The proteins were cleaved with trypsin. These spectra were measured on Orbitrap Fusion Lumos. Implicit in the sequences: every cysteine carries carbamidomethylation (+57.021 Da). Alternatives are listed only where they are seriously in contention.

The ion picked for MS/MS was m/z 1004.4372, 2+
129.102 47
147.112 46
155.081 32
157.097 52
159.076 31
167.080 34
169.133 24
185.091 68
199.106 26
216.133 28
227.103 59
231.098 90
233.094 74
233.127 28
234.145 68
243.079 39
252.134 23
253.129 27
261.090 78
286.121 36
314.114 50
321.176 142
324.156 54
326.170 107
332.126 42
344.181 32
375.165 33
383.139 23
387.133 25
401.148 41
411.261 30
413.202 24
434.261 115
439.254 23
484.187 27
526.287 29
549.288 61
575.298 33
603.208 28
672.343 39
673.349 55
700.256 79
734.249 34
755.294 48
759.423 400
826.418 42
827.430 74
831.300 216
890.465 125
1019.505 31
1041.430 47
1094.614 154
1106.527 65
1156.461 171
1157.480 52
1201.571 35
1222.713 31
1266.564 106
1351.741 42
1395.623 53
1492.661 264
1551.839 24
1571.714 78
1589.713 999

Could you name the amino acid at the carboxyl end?
Residue: lysine (K).

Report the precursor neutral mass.
Computed: 2006.860 Da. Method: (m/z − 1.00728) × 2.

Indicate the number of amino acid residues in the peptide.
The peptide has 18 residues.

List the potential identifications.
* EMASPPECSEMPLDLSSK, probability 0.99

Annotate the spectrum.
y1-H2O 129.102
y1 147.112
int. SP-CO 157.097
int. AS 159.076
int. SP-H2O 167.080
int. SP 185.091
int. PE-CO 199.106
y2-H2O 216.133
int. PE 227.103
a2 233.094
y2 234.145
b2-H2O 243.079
b2 261.090
b3-H2O 314.114
y3 321.176
int. PPE 324.156
int. PLD 326.170
b3 332.126
int. PEC 387.133
b4-H2O 401.148
y4 434.261
int. PLDL 439.254
int. PPEC 484.187
int. PLDLS 526.287
y5 549.288
int. PECSE 603.208
int. PPECSE 700.256
int. PECSEM 734.249
y7 759.423
y8 890.465
y9 1019.505
y10 1106.527
y11 1266.564
y12 1395.623
y13 1492.661
y14-H2O 1571.714
y14 1589.713

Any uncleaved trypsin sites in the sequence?
No missed cleavages.

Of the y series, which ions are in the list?
y1, y2, y3, y4, y5, y7, y8, y9, y10, y11, y12, y13 and y14.

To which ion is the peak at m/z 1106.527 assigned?
m/z 1106.527 is due to y10, that is, the last 10 residues (SEMPLDLSSK), charge 1+.

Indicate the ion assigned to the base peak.
m/z 1589.713 = y14; the last 14 residues (PPECSEMPLDLSSK), charge 1+.